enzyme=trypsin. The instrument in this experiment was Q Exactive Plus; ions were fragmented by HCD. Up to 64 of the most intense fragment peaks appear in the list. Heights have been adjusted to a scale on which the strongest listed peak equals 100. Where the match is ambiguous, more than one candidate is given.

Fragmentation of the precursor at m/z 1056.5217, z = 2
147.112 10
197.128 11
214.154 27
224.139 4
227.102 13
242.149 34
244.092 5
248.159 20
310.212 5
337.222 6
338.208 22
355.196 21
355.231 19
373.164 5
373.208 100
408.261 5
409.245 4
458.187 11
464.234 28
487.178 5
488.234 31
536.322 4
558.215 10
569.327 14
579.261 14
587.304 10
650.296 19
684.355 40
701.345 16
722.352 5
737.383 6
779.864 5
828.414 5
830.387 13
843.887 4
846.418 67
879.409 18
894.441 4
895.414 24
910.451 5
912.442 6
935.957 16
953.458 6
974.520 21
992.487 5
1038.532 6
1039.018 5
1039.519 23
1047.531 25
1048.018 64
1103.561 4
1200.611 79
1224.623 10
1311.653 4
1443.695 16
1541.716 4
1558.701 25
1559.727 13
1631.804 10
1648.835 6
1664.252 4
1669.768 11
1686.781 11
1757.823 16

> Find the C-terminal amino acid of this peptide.
Lysine, K.

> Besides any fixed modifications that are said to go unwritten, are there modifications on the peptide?
None to report.

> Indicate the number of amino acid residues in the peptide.
Residue count: 19.

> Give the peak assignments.
y1 (147.112), y2 (248.159), y4 (464.234), y5 (579.261), y6 (650.296), y8 (846.418), y9 (974.520), y10 (1103.561), y11 (1200.611), y13 (1443.695), y13++ (722.352), y14 (1558.701), y14++ (779.864), y15 (1686.781), y15++ (843.887), y16 (1757.823), y16++ (879.409), y17++ (935.957), y18++ (992.487), b2 (242.149), b3 (355.231), b8 (912.442), b15 (1648.835), y8-H2O (828.414), y12-H2O (1311.653), y14-NH3 (1541.716), y15-NH3 (1669.768), b2-H2O (224.139), b3-H2O (337.222), b3-NH3 (338.208), b4-H2O (408.261), b4-NH3 (409.245), b5-H2O (536.322), b8-H2O (894.441), b8-NH3 (895.414), b15-NH3 (1631.804), a2 (214.154), precursor-H2O++ (1047.531), precursor-NH3++ (1048.018), internal-PV (197.128), internal-EP (227.102), internal-QD (244.092), internal-PEK (355.196), internal-QDNE (487.178)

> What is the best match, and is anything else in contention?
QLIAQDNEPEKPVADSETK (prob. 99%)

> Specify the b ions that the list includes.
b2, b3, b8 and b15.